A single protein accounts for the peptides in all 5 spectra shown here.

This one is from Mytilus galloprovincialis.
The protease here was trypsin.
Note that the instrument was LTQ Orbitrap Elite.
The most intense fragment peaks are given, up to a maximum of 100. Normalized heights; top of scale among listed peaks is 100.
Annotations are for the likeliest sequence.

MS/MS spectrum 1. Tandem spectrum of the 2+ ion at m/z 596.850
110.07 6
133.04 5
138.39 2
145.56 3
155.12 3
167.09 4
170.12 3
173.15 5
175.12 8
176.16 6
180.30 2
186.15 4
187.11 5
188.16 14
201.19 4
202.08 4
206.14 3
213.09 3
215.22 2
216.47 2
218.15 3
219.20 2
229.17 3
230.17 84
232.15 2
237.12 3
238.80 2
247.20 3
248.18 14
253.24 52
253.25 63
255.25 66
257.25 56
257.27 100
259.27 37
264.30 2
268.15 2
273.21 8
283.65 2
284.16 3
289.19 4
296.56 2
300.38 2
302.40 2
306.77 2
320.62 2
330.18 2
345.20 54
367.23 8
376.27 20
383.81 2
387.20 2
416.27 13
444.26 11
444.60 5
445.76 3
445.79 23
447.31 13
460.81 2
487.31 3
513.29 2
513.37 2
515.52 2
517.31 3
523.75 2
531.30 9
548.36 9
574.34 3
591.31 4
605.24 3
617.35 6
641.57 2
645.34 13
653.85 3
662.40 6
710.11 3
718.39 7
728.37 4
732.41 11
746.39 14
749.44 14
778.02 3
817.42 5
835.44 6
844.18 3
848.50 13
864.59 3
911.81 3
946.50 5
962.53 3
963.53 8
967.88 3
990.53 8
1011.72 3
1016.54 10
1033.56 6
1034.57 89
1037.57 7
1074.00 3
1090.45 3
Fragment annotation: y(1)+ = 376.27 | y(2)+ = 447.31 | y(3)+ = 548.36 | y(4)+ = 662.40 | y(5)+ = 749.44 | y(6)+ = 848.50 | b(1)+ = 345.20 | b(2)+ = 444.26 | b(3)+ = 531.30 | b(4)+ = 645.34 | b(5)+ = 746.39 | b(6)+ = 817.42 | y(5)-NH3+ = 732.41 | b(3)-H2O+ = 513.29 | b(5)-H2O+ = 728.37 | a(2)+ = 416.27 | a(4)+ = 617.35 | a(5)+ = 718.39 | tag ion = 230.17
Best candidate: (+229.16)-DVSNTAK(+229.16) (0.99)

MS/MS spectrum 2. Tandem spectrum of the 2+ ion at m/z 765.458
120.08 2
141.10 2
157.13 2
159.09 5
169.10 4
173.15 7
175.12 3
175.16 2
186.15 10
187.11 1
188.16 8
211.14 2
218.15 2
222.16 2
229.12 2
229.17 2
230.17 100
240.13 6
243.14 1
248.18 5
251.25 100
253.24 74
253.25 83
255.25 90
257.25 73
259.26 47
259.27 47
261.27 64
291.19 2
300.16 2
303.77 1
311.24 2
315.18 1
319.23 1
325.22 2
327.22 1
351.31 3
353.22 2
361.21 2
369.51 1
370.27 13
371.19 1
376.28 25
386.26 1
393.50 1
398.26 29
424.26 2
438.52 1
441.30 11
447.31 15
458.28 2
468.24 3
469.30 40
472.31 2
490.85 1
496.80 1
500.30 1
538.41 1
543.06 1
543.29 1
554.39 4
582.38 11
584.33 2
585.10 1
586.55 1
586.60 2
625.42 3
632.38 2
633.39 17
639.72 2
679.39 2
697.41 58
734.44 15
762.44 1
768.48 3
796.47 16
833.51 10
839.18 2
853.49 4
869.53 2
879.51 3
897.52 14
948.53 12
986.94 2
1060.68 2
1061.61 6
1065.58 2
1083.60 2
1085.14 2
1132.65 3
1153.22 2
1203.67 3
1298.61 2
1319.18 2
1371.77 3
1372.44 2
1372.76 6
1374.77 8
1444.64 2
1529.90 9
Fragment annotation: y(1)+ = 376.28 | y(2)+ = 447.31 | y(3)+ = 633.39 | y(4)+ = 734.44 | y(5)+ = 833.51 | y(6)+ = 948.53 | y(7)+ = 1061.61 | y(8)+ = 1132.65 | b(1)+ = 327.22 | b(2)+ = 398.26 | b(3)+ = 469.30 | b(4)+ = 582.38 | b(5)+ = 697.41 | b(6)+ = 796.47 | b(7)+ = 897.52 | b(8)+ = 1083.60 | b(5)-H2O+ = 679.39 | b(7)-H2O+ = 879.51 | a(2)+ = 370.27 | a(3)+ = 441.30 | a(4)+ = 554.39 | a(6)+ = 768.48 | a(7)+ = 869.53 | precursor+ = 1529.90 | internal-AID = 300.16 | internal-AAID = 371.19 | Imm-W = 159.09 | tag ion = 230.17
Best candidate: (+229.16)-PAAIDVTWAK(+229.16) (0.99)

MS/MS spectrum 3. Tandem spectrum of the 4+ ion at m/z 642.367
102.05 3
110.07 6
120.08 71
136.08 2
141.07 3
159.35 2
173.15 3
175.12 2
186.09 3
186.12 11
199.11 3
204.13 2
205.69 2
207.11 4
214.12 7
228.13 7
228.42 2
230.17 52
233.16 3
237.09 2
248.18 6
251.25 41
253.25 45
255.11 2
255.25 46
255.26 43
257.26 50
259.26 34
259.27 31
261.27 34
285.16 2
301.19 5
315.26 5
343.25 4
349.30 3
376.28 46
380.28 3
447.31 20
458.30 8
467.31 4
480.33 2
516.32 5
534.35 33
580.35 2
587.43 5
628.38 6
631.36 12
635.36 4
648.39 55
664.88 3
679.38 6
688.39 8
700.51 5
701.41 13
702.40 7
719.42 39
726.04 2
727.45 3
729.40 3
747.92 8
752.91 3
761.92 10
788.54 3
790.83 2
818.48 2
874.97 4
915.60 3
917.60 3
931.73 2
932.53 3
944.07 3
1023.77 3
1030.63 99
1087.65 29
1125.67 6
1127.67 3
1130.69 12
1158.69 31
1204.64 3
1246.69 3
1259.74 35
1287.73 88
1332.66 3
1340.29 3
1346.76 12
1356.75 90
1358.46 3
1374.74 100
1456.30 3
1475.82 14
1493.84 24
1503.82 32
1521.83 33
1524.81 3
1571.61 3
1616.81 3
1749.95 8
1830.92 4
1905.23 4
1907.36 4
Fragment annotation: y(1)+ = 376.28 | y(2)+ = 447.31 | y(3)+ = 534.35 | y(4)+ = 648.39 | y(5)+ = 719.42 | y(6)+ = 818.48 | y(7)+ = 932.53 | b(1)+ = 587.43 | b(2)+ = 700.51 | b(4)+ = 915.60 | b(4)++ = 458.30 | b(5)+ = 1030.63 | b(6)+ = 1087.65 | b(7)+ = 1158.69 | b(8)+ = 1287.73 | b(9)+ = 1374.74 | b(10)+ = 1521.83 | b(12)++ = 874.97 | y(4)-NH3+ = 631.36 | y(5)-H2O+ = 701.41 | y(5)-NH3+ = 702.40 | b(8)-H2O++ = 635.36 | b(9)-H2O+ = 1356.75 | b(10)-H2O+ = 1503.82 | b(10)-NH3++ = 752.91 | a(7)+ = 1130.69 | a(9)+ = 1346.76 | a(10)+ = 1493.84 | internal-AN = 186.09 | internal-NV-CO = 186.12 | internal-NV = 214.12 | internal-IN = 228.13 | internal-NVA = 285.16 | Imm-E = 102.05 | Imm-F = 120.08 | tag ion = 230.17
Best candidate: (+229.16)-K(+229.16)ISQN(+0.98)GAESFINVANSAK(+229.16) (0.99)

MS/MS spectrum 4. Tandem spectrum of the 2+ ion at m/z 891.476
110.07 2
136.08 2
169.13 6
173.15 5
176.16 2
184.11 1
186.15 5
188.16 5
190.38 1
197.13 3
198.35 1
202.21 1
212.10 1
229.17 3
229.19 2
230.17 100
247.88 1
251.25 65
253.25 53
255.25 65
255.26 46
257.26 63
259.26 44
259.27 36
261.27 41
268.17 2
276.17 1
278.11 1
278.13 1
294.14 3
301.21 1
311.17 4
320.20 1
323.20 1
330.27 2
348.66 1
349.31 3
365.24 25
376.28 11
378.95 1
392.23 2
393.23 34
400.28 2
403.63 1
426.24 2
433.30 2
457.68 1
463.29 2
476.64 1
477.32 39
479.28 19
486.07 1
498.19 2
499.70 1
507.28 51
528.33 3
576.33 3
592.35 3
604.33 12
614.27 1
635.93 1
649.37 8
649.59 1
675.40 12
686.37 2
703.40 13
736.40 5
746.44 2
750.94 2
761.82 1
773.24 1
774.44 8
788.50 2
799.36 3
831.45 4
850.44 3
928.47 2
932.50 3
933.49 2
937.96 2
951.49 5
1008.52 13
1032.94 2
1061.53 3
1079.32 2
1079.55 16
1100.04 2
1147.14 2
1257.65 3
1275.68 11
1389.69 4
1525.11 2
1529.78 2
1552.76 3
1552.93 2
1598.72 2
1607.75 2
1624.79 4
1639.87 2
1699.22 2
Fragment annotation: y(1)+ = 376.28 | y(2)+ = 477.32 | y(3)+ = 592.35 | y(4)+ = 649.37 | y(5)+ = 736.40 | y(6)+ = 850.44 | y(7)+ = 951.49 | y(8)+ = 1008.52 | y(9)+ = 1079.55 | y(11)+ = 1275.68 | b(1)+ = 393.23 | b(2)+ = 507.28 | b(3)+ = 604.33 | b(4)+ = 703.40 | b(5)+ = 774.44 | b(6)+ = 831.45 | b(7)+ = 932.50 | y(7)-H2O+ = 933.49 | y(9)-H2O+ = 1061.53 | y(11)-H2O+ = 1257.65 | b(4)-NH3+ = 686.37 | a(1)+ = 365.24 | a(2)+ = 479.28 | a(3)+ = 576.33 | a(4)+ = 675.40 | a(5)+ = 746.44 | internal-PVA = 268.17 | internal-NPV = 311.17 | internal-PVAGT = 426.24 | Imm-Y = 136.08 | tag ion = 230.17
Best candidate: (+229.16)-YNPVAGTNSGN(+0.98)TK(+229.16) (0.99)

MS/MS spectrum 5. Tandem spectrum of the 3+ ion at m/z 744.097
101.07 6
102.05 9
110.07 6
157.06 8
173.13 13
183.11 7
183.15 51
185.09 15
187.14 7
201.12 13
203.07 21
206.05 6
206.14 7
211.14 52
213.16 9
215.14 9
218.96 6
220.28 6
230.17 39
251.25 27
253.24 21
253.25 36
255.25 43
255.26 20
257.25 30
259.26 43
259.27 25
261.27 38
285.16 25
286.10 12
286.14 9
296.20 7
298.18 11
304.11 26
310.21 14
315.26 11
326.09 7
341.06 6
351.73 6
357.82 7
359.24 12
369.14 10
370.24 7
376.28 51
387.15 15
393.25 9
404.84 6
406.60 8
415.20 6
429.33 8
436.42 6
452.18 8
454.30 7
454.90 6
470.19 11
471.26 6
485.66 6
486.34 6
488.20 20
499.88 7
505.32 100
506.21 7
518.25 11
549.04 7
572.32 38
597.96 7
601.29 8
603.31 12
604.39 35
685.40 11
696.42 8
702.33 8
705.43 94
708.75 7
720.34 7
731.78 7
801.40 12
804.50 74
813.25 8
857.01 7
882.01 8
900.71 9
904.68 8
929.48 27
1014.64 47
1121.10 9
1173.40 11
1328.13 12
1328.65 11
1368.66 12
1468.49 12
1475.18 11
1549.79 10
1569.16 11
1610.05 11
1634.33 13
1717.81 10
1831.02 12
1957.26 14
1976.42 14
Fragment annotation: y(1)+ = 376.28 | y(2)+ = 505.32 | y(3)+ = 604.39 | y(4)+ = 705.43 | y(5)+ = 804.50 | y(7)+ = 1014.64 | b(2)+ = 203.07 | b(3)+ = 304.11 | b(5)+ = 506.21 | b(7)+ = 720.34 | b(3)-H2O+ = 286.10 | b(4)-H2O+ = 387.15 | b(5)-H2O+ = 488.20 | b(6)-H2O+ = 601.29 | b(7)-H2O+ = 702.33 | b(8)-H2O+ = 801.40 | internal-IGN = 285.16 | internal-PIV = 310.21 | Imm-E = 102.05 | tag ion = 230.17
Best candidate: SDTTTLTVIGNIPIVTVEK(+229.16) (0.99)

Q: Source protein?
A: Hemicentin (MGAL_10B047027, A0A8B6FU41).